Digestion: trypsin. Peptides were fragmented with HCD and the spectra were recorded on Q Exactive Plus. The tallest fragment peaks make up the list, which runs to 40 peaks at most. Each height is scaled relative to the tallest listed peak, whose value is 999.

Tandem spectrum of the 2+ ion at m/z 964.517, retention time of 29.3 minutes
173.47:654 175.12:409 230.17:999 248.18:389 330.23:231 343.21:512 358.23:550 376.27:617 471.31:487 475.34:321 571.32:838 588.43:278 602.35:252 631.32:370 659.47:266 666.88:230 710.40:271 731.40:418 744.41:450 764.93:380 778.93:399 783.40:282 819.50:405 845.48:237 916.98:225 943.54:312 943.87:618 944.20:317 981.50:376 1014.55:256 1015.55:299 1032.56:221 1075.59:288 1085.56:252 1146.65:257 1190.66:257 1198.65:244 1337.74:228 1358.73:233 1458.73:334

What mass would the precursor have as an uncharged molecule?
1927.019 Da, the result of (m/z minus 1.00728) times 2.

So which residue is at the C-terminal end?
Arginine (R)

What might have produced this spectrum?
[TMT6plex]-GAIMELSTLPDVEPAR
Probability: 0.99
Runners-up: none

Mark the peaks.
175.12 (y1); 230.17 (intact tag); 330.23 (a2); 343.21 (y3); 358.23 (b2); 471.31 (b3); 571.32 (y5); 602.35 (b4); 731.40 (b5); 783.40 (y7); 1014.55 (b8-H2O); 1015.55 (b8-H2O M+1); 1032.56 (b8)